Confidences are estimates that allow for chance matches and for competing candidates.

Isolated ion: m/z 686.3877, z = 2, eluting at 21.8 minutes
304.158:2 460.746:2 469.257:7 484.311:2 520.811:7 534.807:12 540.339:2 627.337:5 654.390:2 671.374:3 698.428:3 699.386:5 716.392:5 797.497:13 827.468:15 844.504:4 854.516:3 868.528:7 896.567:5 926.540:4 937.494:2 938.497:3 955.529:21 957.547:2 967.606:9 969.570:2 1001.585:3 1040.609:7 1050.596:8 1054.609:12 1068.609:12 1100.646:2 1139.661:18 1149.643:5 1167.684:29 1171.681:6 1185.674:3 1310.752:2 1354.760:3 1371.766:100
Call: AEAVTRAKQIVW
Match probability: 0.99
PTMs: none; Formula: C62H102N18O17; Monoisotopic mass: 1370.7670 Da; Error: -4.5 ppm; Intensity explained: 68%; Backbone bonds with an ion: 8 of 11; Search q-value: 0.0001; Source protein: Phosphoglycerate kinase 1 (PGK1, P00558); Organism: Homo sapiens
Assigned peaks: 304.158 y2; 469.257 b9-H2O²⁺; 534.807 b10²⁺; 671.374 a7; 699.386 b7; 827.468 b8; 937.494 b9-H2O; 938.497 b9-NH3; 955.529 b9; 1001.585 y8; 1040.609 a10; 1050.596 b10-H2O; 1068.609 b10; 1100.646 y9; 1149.643 b11-H2O; 1167.684 b11; 1171.681 y10; 1371.766 prec

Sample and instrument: The sample material stems from Homo sapiens. Sample conditions: material: pleural effusion cells; clinical group: epithelioid malignant pleural mesothelioma; extract: HLA class I peptides (W6/32 immunoprecipitation). Proteolytic digestion was not part of the sample preparation. Measurements were performed with Bruker Daltonics timsTOF series as the instrument.